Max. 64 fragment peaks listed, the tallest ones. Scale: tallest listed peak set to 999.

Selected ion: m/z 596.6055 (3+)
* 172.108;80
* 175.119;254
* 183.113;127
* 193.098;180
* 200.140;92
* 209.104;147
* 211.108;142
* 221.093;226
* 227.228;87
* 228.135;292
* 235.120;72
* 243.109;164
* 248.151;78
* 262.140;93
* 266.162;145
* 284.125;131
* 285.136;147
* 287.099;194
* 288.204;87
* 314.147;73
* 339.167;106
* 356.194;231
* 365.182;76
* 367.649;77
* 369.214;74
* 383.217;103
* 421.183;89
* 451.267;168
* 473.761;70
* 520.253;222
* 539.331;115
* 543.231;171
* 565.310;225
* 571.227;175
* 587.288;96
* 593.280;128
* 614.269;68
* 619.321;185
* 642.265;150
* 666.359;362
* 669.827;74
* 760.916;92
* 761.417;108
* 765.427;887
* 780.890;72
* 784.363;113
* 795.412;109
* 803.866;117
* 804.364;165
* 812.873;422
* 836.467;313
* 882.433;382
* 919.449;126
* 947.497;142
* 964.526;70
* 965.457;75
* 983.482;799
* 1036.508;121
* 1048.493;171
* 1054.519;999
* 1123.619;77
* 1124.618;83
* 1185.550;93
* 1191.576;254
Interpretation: YGNDFHATSETNYIR (confidence 0.99)
Modifications: none
Chemical formula: C78H110N22O27
Error: +2.0 ppm
Explained intensity: 49%
Species: Danio rerio
Precursor neutral mass: 1786.795 Da
Stretches of unproven order: N3-D4, S9-E10
Peak assignments:
* 172.108;80 <n/a>
* 175.119;254 <y1>
* 183.113;127 <n/a>
* 193.098;180 <a2>
* 200.140;92 <n/a>
* 209.104;147 <internal HA>
* 211.108;142 <n/a>
* 221.093;226 <b2>
* 227.228;87 <n/a>
* 228.135;292 <n/a>
* 235.120;72 <n/a>
* 243.109;164 <n/a>
* 248.151;78 <n/a>
* 262.140;93 <n/a>
* 266.162;145 <n/a>
* 284.125;131 <n/a>
* 285.136;147 <internal FH>
* 287.099;194 <internal GND>
* 288.204;87 <y2>
* 314.147;73 <n/a>
* 339.167;106 <n/a>
* 356.194;231 <n/a>
* 365.182;76 <n/a>
* 367.649;77 <b6^2+>
* 369.214;74 <n/a>
* 383.217;103 <n/a>
* 421.183;89 <n/a>
* 451.267;168 <y3>
* 473.761;70 <n/a>
* 520.253;222 <n/a>
* 539.331;115 <n/a>
* 543.231;171 <n/a>
* 565.310;225 <y4>
* 571.227;175 <n/a>
* 587.288;96 <y10-H2O^2+>
* 593.280;128 <n/a>
* 614.269;68 <n/a>
* 619.321;185 <n/a>
* 642.265;150 <n/a>
* 666.359;362 <y5>
* 669.827;74 <y11^2+>
* 760.916;92 <n/a>
* 761.417;108 <n/a>
* 765.427;887 <n/a>
* 780.890;72 <n/a>
* 784.363;113 <y13^2+>
* 795.412;109 <n/a>
* 803.866;117 <y14-H2O^2+>
* 804.364;165 <y14-NH3^2+>
* 812.873;422 <y14^2+>
* 836.467;313 <n/a>
* 882.433;382 <y7>
* 919.449;126 <n/a>
* 947.497;142 <n/a>
* 964.526;70 <n/a>
* 965.457;75 <n/a>
* 983.482;799 <y8>
* 1036.508;121 <y9-H2O>
* 1048.493;171 <n/a>
* 1054.519;999 <y9>
* 1123.619;77 <n/a>
* 1124.618;83 <n/a>
* 1185.550;93 <n/a>
* 1191.576;254 <y10>

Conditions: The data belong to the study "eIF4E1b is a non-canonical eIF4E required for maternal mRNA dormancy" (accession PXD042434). Sample origin: Danio rerio. The digest was prepared with trypsin. The method of fragmentation was HCD.